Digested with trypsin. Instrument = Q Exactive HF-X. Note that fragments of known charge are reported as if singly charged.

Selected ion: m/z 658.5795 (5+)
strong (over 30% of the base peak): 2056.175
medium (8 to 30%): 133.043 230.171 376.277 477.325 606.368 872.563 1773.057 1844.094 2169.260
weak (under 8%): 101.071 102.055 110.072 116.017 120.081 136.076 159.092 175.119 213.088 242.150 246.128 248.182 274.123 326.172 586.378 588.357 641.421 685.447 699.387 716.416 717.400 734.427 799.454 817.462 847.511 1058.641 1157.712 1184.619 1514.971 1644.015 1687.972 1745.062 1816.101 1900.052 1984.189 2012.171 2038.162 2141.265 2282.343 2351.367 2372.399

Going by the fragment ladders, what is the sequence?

Given a precursor m/z of 658.5795 and a charge of 5+, the neutral mass equals 3287.861 Da.

The y ladder begins at 19.018 (water plus a proton) and is read from the C-terminus:
y1 376.277: +357.259 = K(+229.16)
y2 477.325: +101.048 = T
y3 606.368: +129.043 = E
y4 734.427: +128.059 = Q
y5 847.511: +113.084 = L/I
Mass difference, last y ion to MH+: 2441.36 = a gap of unknown composition

b ions, from the N-terminus, starting at a proton (1.007):
b 872.563: +871.556 = a gap of unknown composition
b 1058.641: +186.078 = W
b 1157.712: +99.071 = V
b 1514.971: +357.259 = K(+229.16)
b 1644.015: +129.044 = E
b 1773.057: +129.042 = E
b 1844.094: +71.037 = A
b 2056.175: +212.081 = perhaps D + P (order unknown)
b 2169.260: +113.085 = L/I
b 2282.343: +113.083 = L/I

Joining the ladders at b 2282.343 and y 847.511: 160.02 = C(+57.02)

Result: [871.556]WVK(+229.16)EEA[212.081]LLC(+57.02)LQETK(+229.16), incomplete where a mass is shown. Each L may be isoleucine.

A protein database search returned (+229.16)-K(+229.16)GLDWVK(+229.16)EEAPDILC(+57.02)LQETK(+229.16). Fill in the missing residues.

871.556 Da is (+229.16)-K(+229.16)GLD, whose residues add up to 871.553.
212.081 Da is PD, whose residues add up to 212.080.
Its calculated mass is 3287.861 Da, and the precursor gives 3287.861.

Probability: 0.99
Marked peaks: 2056.175 b12 | 1844.094 b10 | 2169.260 b13 | 1773.057 b9 | 872.563 b4 | 477.325 y2 | 606.368 y3 | 376.277 y1 | 133.043 C(cam) immonium | 230.171 whole tag | 2282.343 b14 | 2141.265 a13 | 734.427 y4 | 1644.015 b8 | 717.400 y4-NH3 | 716.416 y4-H2O | 213.088 int PD | 1514.971 b7 | 246.128 int LC(+57.02)-CO | 588.357 y3-H2O | 101.071 Q immonium | 847.511 y5 | 1745.062 a9 | 1058.641 b5 | 274.123 int LC(+57.02) | 586.378 int VK(+229.16)E | 2038.162 b12-H2O | 1157.712 b6 | 159.092 W immonium | 242.150 int LQ | 326.172 int PDI | 102.055 E immonium | 1816.101 a10